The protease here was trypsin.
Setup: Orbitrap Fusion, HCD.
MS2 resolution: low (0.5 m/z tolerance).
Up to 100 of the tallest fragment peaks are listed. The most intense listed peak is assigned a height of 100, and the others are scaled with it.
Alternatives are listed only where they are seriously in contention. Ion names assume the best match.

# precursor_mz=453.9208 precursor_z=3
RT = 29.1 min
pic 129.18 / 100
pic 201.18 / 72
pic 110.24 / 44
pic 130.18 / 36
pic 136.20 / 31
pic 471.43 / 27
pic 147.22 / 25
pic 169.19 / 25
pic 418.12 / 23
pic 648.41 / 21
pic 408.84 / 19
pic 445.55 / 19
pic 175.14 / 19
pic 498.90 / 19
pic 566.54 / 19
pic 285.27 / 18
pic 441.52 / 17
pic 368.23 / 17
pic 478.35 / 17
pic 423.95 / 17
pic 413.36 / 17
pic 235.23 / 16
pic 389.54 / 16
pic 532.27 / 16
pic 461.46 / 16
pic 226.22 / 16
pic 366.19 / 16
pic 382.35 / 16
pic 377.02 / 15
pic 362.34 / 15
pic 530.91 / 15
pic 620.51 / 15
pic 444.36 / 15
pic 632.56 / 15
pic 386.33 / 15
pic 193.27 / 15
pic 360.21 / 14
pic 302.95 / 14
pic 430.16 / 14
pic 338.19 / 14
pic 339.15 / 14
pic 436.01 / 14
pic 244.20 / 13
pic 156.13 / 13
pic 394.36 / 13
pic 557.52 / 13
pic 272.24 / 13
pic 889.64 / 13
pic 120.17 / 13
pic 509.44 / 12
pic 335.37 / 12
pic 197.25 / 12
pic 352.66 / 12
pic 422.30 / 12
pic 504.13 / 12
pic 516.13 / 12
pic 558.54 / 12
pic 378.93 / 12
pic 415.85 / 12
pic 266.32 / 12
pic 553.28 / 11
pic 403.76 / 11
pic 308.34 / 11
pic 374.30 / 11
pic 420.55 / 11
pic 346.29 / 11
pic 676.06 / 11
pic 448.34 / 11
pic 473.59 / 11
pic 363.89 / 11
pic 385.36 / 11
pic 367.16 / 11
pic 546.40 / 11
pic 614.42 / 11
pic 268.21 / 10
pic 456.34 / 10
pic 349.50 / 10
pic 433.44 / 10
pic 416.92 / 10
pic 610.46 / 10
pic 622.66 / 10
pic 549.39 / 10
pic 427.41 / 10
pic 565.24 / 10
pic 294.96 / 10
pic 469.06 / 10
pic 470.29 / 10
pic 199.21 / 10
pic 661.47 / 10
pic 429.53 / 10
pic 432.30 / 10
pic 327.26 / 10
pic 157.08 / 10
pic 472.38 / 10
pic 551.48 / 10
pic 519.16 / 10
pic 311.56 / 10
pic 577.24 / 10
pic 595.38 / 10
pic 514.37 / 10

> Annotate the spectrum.
147.22 y1 +K, 661.47 y6, 889.64 y8 +LD, 509.44 y9²⁺ +K, 471.43 b4, 129.18 y1-H2O, 201.18 a2, 445.55 y4 or y8²⁺, 566.54 y10²⁺ or b5-H2O, 472.38 b4 iso1

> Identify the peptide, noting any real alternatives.
DINKLDESGKLK (prob. 99%)